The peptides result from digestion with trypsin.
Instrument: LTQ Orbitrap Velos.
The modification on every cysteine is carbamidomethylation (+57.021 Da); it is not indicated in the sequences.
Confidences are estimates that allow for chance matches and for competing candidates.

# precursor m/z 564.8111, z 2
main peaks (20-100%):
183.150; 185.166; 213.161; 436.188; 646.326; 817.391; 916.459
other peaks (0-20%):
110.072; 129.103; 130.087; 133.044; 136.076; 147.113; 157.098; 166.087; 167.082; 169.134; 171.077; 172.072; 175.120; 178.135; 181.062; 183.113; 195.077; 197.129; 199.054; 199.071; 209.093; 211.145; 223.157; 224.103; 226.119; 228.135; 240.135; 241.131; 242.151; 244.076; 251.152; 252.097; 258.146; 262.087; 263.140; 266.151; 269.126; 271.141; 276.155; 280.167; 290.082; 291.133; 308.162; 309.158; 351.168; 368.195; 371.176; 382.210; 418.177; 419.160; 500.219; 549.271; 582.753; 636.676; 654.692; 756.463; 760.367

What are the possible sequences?
VIVGNPICEK
Reliability: 0.99

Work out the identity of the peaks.
129.103 [y1-H2O] | 130.087 [y1-NH3] | 133.044 [immonium C(cam)] | 147.113 [y1] | 157.098 [int. VG] | 172.072 [int. GN] | 183.150 [int. PI-CO] | 185.166 [a2] | 211.145 [int. PI] | 213.161 [b2] | 258.146 [y2-H2O] | 262.087 [int. CE-CO] | 269.126 [int. GNP] | 271.141 [int. VGN] | 276.155 [y2] | 290.082 [int. CE] | 368.195 [int. VGNP] | 371.176 [int. PIC] | 382.210 [int. GNPI] | 418.177 [y3-H2O] | 419.160 [y3-NH3] | 436.188 [y3] | 500.219 [int. PICE] | 549.271 [y4] | 646.326 [y5] | 760.367 [y6] | 817.391 [y7] | 916.459 [y8]